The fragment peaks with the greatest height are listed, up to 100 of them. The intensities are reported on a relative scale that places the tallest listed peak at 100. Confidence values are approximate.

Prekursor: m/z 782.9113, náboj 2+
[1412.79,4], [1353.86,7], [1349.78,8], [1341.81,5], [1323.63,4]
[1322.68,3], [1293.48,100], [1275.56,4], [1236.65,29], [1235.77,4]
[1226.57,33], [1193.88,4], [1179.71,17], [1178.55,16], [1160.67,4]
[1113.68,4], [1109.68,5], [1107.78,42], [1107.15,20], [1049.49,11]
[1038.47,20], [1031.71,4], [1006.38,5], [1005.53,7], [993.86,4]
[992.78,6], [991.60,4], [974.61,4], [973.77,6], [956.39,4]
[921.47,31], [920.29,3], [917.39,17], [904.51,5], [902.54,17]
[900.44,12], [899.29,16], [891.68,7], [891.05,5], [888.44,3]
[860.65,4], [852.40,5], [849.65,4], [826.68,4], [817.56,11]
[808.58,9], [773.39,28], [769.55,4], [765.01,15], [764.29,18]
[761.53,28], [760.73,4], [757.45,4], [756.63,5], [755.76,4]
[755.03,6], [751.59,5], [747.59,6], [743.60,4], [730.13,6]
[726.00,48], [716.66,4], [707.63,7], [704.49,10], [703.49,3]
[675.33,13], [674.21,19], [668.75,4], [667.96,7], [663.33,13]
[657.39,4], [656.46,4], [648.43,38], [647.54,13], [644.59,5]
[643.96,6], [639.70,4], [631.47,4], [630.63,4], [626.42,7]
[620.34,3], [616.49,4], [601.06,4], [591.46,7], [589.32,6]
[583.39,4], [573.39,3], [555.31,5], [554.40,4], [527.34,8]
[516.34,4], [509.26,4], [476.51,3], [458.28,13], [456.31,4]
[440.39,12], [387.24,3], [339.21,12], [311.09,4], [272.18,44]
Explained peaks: 339.21 = y3+ +DAK[Label:13C(6)], 648.43 = y6+ +PVI, 761.53 = y7+ +L, 921.47 = y8+ +C[Carbamidomethyl], 1107.78 = y9+ +W, 1236.65 = y10+ +E, 1349.78 = y11+ +L, 726.00 = y12++ +T, 458.28 = b4+, 917.39 = b7+ +WC[Carbamidomethyl]L, 1113.68 = b9+ +PV, 1226.57 = b10+ +I, 1412.79 = b12+ +DA, 904.51 = y8-NH3+, 311.09 = b3-H2O+, 1323.63 = b11-H2O+
Possible identities:
* NTLEWC[Carbamidomethyl]LPVIDAK[Label:13C(6)]: secure, 99%
PTMs: carbamidomethylation on C6 and a heavy SILAC label on K13
Formula: C64[13C]6H111N17O21S
Calculated monoisotopic mass: 1563.8062 Da
Precursor mass error: +1.2 ppm
Backbone bonds with an ion: 10 of 12
From protein: Coatomer subunit delta (Arcn1, Q5XJY5)
Protein's organism: Mus musculus
Precursor neutral mass: 1563.808 Da
Order not shown by the fragments: P8-V9, D11-A12

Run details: The material is from Mus musculus. Recorded for this sample: strain: TtT/GF; material: cultured cells; silac mix: vehicle (light) and TGFβ (heavy); fraction: fraction 3. Enzymatic digestion was performed using trypsin. Data were collected on LTQ Orbitrap. Expect fragment mass errors of up to 0.5 m/z.